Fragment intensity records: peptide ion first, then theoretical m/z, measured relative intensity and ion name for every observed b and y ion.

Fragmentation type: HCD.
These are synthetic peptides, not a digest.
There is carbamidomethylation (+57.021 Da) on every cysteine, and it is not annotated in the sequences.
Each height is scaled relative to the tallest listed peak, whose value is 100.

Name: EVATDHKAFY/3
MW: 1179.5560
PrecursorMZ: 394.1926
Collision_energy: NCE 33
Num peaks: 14
182.081 100 y(1)
229.118 2 b(2)
329.150 25 y(2)
333.174 25 y(5)²⁺
390.687 28 y(6)²⁺
391.196 12 b(7)²⁺
441.211 43 y(7)²⁺
476.730 42 y(8)²⁺
500.248 1 b(9)²⁺
526.264 2 y(9)²⁺
528.282 25 y(4)
665.341 22 y(5)
780.367 13 y(6)
881.415 4 y(7)

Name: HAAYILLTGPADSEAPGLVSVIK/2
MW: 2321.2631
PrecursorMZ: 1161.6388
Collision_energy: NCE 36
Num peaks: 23
147.113 15 y(1)
209.103 100 b(2)
260.197 23 y(2)
280.140 64 b(3)
359.265 7 y(3)
443.204 88 b(4)
446.297 31 y(4)
545.366 14 y(5)
556.288 80 b(5)
658.450 4 y(6)
669.372 62 b(6)
782.456 27 b(7)
812.524 71 y(8)
940.525 7 b(9)
1099.636 10 y(11)
1108.615 4 b(11)
1214.663 5 y(12)
1382.753 8 y(14)
1439.774 12 y(15)
1510.754 9 b(15)
1540.822 7 y(16)
1653.906 3 y(17)
1766.990 2 y(18)

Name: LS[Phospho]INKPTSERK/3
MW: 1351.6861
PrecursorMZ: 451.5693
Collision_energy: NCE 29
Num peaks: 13
147.113 1 y(1)
281.090 3 b(2)
303.214 3 y(2)
359.198 8 y(6)²⁺
423.246 11 y(7)²⁺
432.257 2 y(3)
480.267 16 y(8)²⁺
519.289 7 y(4)
536.809 7 y(9)²⁺
620.336 11 y(5)
717.389 100 y(6)
845.484 7 y(7)
959.527 3 y(8)

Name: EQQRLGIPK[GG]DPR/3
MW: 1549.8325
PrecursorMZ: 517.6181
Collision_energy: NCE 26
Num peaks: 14
175.119 2 y(1)
258.108 2 b(2)
272.172 100 y(2)
356.690 3 b(6)²⁺
363.698 17 y(5)²⁺
413.233 3 b(7)²⁺
542.268 1 b(4)
629.337 2 y(4)
640.341 15 b(10)²⁺
647.373 8 y(10)²⁺
655.352 1 b(5)
712.374 10 b(6)
726.389 38 y(5)
825.458 31 b(7)

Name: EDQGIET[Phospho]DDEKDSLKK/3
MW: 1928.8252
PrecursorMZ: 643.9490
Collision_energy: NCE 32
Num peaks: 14
147.113 88 y(1)
245.077 18 b(2)
275.208 29 y(2)
424.248 21 y(7)²⁺
475.324 49 y(4)
481.761 18 y(8)²⁺
539.275 25 y(9)²⁺
590.351 23 y(5)
694.303 32 y(11)²⁺
718.446 21 y(6)
779.356 100 y(13)²⁺
847.488 25 y(7)
962.515 25 y(8)
1077.542 20 y(9)

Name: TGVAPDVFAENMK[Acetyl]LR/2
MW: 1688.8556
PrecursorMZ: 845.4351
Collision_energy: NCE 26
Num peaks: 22
159.076 4 b(2)
175.119 4 y(1)
258.145 48 b(3)
288.203 4 y(2)
329.182 27 b(4)
426.235 2 b(5)
458.309 6 y(3)
541.262 3 b(6)
575.308 3 y(9)²⁺
589.349 4 y(4)
640.330 9 b(7)
681.348 86 y(11)²⁺
703.392 12 y(5)
716.866 40 y(12)²⁺
787.398 3 b(8)
832.435 17 y(6)
903.472 32 y(7)
1050.540 52 y(8)
1149.609 12 y(9)
1264.635 11 y(10)
1361.688 100 y(11)
1432.725 9 y(12)